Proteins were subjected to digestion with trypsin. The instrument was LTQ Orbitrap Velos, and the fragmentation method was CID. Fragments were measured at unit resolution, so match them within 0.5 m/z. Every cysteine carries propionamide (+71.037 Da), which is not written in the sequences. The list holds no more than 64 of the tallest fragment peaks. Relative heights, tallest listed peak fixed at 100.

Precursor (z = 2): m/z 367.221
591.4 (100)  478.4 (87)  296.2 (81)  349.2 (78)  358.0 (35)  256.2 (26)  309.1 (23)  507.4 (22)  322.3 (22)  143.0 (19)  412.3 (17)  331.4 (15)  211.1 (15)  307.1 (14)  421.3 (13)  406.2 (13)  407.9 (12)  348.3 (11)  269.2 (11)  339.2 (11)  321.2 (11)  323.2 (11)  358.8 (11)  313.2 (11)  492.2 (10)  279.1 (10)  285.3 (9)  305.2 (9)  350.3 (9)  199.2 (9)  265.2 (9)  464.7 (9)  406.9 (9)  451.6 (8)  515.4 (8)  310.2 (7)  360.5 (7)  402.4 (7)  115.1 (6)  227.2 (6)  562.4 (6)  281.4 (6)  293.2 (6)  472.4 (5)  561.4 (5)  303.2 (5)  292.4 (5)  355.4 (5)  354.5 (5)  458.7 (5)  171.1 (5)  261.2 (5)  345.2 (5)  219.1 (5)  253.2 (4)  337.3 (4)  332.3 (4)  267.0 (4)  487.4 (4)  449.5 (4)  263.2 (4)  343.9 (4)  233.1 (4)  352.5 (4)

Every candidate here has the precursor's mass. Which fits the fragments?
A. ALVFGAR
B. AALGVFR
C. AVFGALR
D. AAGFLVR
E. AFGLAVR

B; AALGVFR.

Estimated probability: 99%
Peak labels:
- y2 +FR, 322.3
- y3 +V, 421.3
- y4 +G, 478.4
- y5 +L, 591.4
- y5²⁺, 296.2
- b2 +AA, 143.0
- b3 +L, 256.2
- b4 +G, 313.2
- b5 +V, 412.3
- a2, 115.1
- p-H2O²⁺, 358.0